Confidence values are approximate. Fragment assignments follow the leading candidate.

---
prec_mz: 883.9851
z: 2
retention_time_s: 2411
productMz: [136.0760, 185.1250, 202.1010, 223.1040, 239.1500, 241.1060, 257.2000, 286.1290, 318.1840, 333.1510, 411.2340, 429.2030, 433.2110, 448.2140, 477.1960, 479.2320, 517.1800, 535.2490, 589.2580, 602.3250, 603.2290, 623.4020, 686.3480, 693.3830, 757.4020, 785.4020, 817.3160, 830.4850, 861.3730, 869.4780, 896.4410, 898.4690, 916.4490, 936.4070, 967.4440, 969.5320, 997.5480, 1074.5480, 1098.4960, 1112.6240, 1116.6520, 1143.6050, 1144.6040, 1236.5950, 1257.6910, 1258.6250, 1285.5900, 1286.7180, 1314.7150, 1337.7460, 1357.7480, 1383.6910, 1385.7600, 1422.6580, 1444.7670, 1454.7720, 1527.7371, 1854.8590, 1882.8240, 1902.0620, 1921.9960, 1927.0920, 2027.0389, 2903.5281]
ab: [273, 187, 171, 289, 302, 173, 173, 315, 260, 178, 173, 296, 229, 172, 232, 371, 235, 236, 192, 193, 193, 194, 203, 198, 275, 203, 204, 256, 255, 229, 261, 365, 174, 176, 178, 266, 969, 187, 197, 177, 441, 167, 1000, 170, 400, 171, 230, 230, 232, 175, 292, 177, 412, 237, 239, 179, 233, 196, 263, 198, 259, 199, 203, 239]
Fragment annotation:
  1144.6040 b11
  997.5480 b10
  1385.7600 b14
  1257.6910 b12
  898.4690 b9
  1357.7480 a14
  757.4020 a8
  136.0760 imm(Y)
  318.1840 int. FLG
  1314.7150 b13
  1286.7180 a13
  869.4780 y8
  785.4020 b8
  693.3830 b14^2+
  1454.7720 b15-H2O
Candidate sequences: {"GEQATRAALVFLGASYL": "good"}
PTMs: none
Formula: C80H127N21O24
Explained intensity: 34%
Protein: Solute carrier family 15 member 3 (SLC15A3, Q8IY34)
Protein positions: 69-85
Species: Homo sapiens
Measured neutral mass: 1765.956 Da
Residues whose order the peaks leave open: G1-A8, S15-L17

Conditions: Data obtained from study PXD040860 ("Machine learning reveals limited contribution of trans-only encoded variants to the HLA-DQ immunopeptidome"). Material from Homo sapiens was analysed. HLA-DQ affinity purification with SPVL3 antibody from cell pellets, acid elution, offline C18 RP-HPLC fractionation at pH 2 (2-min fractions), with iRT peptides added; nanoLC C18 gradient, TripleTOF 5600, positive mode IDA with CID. Conditions of this sample: run type: fraction series; strain: IHW09013; material: HLA-homozygous B lymphoblastoid cells; medium: RPMI with 15% fetal bovine serum and sodium pyruvate; extract: HLA-DQ-bound peptides (SPVL3 antibody affinity eluate); fraction: RP-HPLC fraction 27. Digestion enzyme: none used. Mass spectrometer: TripleTOF 5600.